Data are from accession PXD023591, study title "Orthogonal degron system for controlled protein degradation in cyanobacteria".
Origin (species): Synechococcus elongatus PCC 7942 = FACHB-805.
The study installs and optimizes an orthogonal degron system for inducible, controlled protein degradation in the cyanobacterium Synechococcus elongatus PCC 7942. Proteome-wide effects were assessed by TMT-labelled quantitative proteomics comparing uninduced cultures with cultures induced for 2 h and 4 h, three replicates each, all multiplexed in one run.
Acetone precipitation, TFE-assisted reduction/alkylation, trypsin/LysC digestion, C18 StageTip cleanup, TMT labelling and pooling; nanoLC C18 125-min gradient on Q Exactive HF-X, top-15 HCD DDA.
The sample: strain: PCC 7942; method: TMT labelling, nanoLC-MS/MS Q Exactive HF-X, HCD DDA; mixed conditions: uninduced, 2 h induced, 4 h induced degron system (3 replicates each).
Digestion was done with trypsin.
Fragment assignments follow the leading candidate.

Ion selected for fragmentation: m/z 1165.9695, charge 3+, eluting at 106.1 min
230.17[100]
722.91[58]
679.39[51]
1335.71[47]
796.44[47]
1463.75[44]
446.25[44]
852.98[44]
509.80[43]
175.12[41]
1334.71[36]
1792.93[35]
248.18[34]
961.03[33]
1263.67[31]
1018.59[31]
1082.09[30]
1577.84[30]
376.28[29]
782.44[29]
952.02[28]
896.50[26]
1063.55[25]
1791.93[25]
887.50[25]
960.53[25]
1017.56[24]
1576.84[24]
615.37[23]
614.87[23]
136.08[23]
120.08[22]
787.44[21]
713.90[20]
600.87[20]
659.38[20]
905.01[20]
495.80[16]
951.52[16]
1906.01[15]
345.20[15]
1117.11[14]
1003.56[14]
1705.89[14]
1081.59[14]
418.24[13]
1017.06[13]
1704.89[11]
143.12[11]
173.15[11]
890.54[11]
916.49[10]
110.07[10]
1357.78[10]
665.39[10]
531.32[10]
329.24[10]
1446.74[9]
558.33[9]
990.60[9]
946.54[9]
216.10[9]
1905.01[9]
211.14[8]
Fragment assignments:
120.08  F immonium
175.12  y1
211.14  int. PL
216.10  int. SQ
230.17  intact tag
418.24  y4
446.25  b2
509.80  b5++
531.32  y5
558.33  b6++
614.87  b7++
615.37  b7++ isotope
659.38  y6
679.39  b8++
713.90  b9-H2O++
722.91  b9++
787.44  b10-H2O++
796.44  b10++
852.98  b11++
887.50  b12-H2O++
890.54  b4
896.50  b12++
916.49  y8
951.52  b13-H2O++
952.02  b13-H2O++ isotope
960.53  b13++
961.03  b13++ isotope
990.60  a5
1017.06  b14++
1017.56  b14++ isotope
1018.59  b5
1063.55  y9
1081.59  b15++
1082.09  b15++ isotope
1117.11  b16++
1263.67  y11
1334.71  y12
1335.71  y12 isotope
1357.78  b8
1446.74  y13-NH3
1463.75  y13
1576.84  y14
1577.84  y14 isotope
1704.89  y15
1705.89  y15 isotope
1791.93  y16
1792.93  y16 isotope
1905.01  y17
1906.01  y17 isotope
Shortlist:
1) [TMT6plex]-TDSK[TMT6plex]QPLESFLSQLEAVTFQEQLGSVR: 99%
Modifications: a TMT 6/10/11-plex tag on the N-terminus and a TMT 6/10/11-plex tag on K4
Molecular formula: C149[13C]8H253N37[15N]2O50
Calculated monoisotopic mass: 3494.8663 Da
Precursor mass error: +5.8 ppm
Share of listed intensity explained: 83%
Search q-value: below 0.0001
Precursor neutral mass: 3494.887 Da
Residues whose order the peaks leave open: T1-D2, S3-K4, V17-T18, Q20-E21, G24-V26